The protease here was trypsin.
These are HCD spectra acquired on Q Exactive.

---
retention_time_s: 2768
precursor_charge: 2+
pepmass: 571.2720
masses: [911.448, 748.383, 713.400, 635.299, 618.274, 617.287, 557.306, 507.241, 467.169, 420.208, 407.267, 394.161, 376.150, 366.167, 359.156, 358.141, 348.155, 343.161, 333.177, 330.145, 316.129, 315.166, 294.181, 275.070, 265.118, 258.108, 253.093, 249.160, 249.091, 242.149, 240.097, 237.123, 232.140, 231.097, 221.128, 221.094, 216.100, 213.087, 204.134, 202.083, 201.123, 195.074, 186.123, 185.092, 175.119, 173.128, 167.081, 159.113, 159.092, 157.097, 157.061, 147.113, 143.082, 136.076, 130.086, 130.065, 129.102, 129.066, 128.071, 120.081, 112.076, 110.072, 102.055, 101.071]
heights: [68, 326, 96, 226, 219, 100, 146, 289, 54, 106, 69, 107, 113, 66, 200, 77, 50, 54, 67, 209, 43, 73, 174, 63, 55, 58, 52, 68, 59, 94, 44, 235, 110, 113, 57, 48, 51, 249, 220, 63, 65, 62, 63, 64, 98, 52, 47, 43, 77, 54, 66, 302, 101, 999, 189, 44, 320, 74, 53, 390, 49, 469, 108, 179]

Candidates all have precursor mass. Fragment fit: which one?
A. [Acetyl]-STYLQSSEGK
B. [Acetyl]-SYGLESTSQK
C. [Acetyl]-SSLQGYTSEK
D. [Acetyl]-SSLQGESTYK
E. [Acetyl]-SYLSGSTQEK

Candidate A.

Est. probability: 99%
Ion assignments:
136.076 → imm(Y)
748.383 → y7
129.102 → y1-H2O
147.113 → y1
507.241 → b4
213.087 → b2-H2O
237.123 → int(TY-CO)
635.299 → b5
204.134 → y2
618.274 → b5-NH3
130.086 → y1-NH3
101.071 → imm(Q)
231.097 → b2
376.150 → b3-H2O
102.055 → a1
394.161 → b3
420.208 → y4
617.287 → b5-H2O
242.149 → int(LQ)
315.166 → y3-H2O
911.448 → y8
333.177 → y3
366.167 → a3
186.123 → y2-H2O
265.118 → int(TY)
216.100 → int(QS)